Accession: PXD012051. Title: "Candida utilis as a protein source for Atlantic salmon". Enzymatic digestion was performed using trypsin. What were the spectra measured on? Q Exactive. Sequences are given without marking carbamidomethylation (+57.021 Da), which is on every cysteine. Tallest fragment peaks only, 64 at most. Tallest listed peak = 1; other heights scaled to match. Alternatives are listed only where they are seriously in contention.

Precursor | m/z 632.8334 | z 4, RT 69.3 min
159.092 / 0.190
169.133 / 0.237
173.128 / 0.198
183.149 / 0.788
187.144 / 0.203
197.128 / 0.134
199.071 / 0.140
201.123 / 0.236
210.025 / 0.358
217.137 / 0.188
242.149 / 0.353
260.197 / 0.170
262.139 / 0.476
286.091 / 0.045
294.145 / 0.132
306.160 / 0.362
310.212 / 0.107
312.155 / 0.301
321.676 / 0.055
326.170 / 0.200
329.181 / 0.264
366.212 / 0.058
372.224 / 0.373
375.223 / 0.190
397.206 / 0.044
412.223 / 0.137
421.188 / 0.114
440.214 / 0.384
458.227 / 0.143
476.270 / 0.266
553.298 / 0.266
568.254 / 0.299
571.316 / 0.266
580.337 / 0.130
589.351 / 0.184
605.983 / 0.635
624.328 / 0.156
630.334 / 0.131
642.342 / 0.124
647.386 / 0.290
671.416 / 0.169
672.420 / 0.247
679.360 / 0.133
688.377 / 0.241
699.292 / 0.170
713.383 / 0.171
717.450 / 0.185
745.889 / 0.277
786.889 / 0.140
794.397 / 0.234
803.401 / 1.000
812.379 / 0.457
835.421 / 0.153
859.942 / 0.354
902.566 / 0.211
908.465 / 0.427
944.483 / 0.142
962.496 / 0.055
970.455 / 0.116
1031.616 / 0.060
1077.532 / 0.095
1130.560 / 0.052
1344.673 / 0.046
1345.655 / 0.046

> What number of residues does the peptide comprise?
23 amino acid residues.

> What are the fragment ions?
y2 at 262.139, y3 at 375.223, y4 at 476.270, y5 at 589.351, y6 at 717.450, y8 at 902.566, y9 at 1031.616, y10++ at 580.337, y12++ at 688.377, y13++ at 745.889, y14++ at 803.401, y15++ at 859.942, y16++ at 908.465, y16+++ at 605.983, b4 at 458.227, b6 at 642.342, b7 at 713.383, y14-H2O++ at 794.397, b2-H2O at 199.071, b3-H2O at 312.155, b4-H2O at 440.214, b5-H2O at 553.298, b6-H2O at 624.328, int. SL-CO at 173.128, int. SL at 201.123, int. LQ at 242.149, int. PID at 326.170, int. SLQ at 329.181, int. APID at 397.206

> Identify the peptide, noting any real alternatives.
  ESLQLAAPIDDTDQEGKKITIDK - 99%

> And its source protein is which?
C3/C5 convertase (LOC106563698, A0A1S3L2E5), residues 235 to 257.

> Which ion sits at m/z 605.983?
m/z 605.983 = y16+++; the last 16 residues (PIDDTDQEGKKITIDK), charge 3+.

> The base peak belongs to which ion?
The signal at m/z 803.401 corresponds to y14++, namely the last 14 residues (DDTDQEGKKITIDK), charge 2+.

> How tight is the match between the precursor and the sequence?
Using the theoretical m/z of 632.8327, one obtains an error of +1.1 ppm.